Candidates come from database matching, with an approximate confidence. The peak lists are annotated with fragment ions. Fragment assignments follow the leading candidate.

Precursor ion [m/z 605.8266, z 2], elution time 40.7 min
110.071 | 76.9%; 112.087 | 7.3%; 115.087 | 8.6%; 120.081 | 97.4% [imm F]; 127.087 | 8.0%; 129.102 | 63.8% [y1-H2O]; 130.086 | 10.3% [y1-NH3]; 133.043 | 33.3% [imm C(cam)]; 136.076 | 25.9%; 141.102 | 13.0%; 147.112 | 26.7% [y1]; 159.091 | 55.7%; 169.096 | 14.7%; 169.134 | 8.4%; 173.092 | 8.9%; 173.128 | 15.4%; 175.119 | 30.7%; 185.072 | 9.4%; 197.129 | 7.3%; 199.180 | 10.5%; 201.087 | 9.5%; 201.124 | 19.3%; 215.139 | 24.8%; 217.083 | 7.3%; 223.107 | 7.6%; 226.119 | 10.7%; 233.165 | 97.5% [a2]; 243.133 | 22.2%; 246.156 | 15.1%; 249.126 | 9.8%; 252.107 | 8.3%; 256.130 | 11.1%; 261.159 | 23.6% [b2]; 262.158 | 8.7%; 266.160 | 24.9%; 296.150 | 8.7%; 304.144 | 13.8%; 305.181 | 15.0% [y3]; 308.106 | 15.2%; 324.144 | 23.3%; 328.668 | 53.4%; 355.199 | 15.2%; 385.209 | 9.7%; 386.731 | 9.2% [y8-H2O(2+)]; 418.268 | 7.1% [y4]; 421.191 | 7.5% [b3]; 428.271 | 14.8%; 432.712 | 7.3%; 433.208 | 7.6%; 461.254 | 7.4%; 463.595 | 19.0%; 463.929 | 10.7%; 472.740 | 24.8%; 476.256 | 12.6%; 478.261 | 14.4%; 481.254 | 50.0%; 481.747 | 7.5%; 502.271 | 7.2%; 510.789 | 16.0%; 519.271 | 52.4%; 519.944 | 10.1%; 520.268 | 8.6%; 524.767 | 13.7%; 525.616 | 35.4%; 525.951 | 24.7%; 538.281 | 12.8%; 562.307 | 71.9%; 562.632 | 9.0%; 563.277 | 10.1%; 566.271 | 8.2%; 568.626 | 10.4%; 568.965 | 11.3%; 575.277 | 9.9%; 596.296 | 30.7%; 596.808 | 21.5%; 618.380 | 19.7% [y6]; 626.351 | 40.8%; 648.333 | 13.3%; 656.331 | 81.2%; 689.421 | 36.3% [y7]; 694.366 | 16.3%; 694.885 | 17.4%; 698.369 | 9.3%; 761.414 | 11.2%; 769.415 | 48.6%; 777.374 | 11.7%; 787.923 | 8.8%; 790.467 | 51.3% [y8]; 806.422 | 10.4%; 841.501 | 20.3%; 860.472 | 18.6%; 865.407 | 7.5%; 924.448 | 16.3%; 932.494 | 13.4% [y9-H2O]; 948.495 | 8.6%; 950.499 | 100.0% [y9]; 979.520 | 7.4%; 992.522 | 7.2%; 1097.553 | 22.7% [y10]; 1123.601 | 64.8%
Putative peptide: IFC[Carbamidomethyl]TASLIGTK 99%
Modified residues: carbamidomethylation on C3 | Formula: C54H91N13O16S | Precursor error: -3.4 ppm | Matched intensity: 29% | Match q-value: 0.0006 | Protein: Protein fantom (RPGRIP1L, Q68CZ1) | Residues: 710-720 | Organism: Homo sapiens | Neutral mass: 1209.639 Da

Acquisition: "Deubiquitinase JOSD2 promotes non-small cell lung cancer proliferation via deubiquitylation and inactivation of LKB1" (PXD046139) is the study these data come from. Sample: Homo sapiens. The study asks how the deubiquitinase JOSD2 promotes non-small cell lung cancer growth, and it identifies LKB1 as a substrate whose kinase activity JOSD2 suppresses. 293FT/293T cells expressing JOSD2-HA or JOSD2-SBP (or vector); NP40/RIPA lysis; HA-bead or streptavidin pull-down; on-bead trypsin digestion; LC-MS/MS on a Q Exactive Plus. The sample: material: cell lysate affinity pull-down. The protease here was trypsin. The peptide ions were fragmented by HCD; the mass spectrometer was Q Exactive Plus.